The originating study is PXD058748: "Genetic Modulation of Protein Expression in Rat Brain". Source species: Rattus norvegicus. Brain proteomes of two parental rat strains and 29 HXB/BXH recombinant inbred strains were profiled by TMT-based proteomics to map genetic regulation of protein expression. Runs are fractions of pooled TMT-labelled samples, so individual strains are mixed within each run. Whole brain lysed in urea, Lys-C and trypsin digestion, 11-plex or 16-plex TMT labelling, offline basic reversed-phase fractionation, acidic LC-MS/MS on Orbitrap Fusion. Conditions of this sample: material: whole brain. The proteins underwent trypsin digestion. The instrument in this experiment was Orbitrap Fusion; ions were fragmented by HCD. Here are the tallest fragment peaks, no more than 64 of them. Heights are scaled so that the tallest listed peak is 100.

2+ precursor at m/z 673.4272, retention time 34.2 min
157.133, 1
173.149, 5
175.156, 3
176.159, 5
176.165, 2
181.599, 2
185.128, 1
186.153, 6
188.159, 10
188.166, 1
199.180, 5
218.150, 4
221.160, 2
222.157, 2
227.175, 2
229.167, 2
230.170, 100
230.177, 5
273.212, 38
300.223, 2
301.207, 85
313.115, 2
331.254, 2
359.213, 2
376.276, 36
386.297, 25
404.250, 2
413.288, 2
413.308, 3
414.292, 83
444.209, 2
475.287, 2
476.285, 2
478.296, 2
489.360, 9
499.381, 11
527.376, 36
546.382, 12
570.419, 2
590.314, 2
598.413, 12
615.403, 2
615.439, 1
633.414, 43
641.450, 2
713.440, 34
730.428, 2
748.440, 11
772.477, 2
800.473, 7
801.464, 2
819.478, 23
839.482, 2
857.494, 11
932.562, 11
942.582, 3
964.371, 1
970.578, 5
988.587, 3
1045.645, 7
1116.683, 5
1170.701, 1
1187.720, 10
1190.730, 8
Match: [TMT6plex]-ALIADSGLK[TMT6plex] - high, 99%
Modified residues: a TMT 6/10/11-plex tag on the N-terminus and a TMT 6/10/11-plex tag on K9 | Formula: C55[13C]8H110N12[15N]2O17 | Monoisotopic mass: 1344.8382 Da | Matched intensity: 85% | Backbone bonds with an ion: 8 of 8 | Protein match: Succinate--CoA ligase [ADP-forming] subunit beta, mitochondrial (Sucla2, A0A8I6A1U8) | Location: 406-414 | Organism: Rattus norvegicus
Marked peaks: 157.133 int. IA-CO; 185.128 int. IA; 199.180 int. LI-CO; 227.175 int. LI; 230.170 whole tag; 273.212 a1; 301.207 b1; 376.276 y1; 386.297 a2; 414.292 b2; 489.360 y2; 499.381 a3; 527.376 b3; 546.382 y3; 570.419 a4; 598.413 b4; 615.403 y4-H2O; 633.414 y4; 713.440 b5; 730.428 y5-H2O; 748.440 y5; 772.477 a6; 800.473 b6; 801.464 y6-H2O; 819.478 y6; 839.482 b7-H2O; 857.494 b7; 932.562 y7; 942.582 a8; 970.578 b8; 1045.645 y8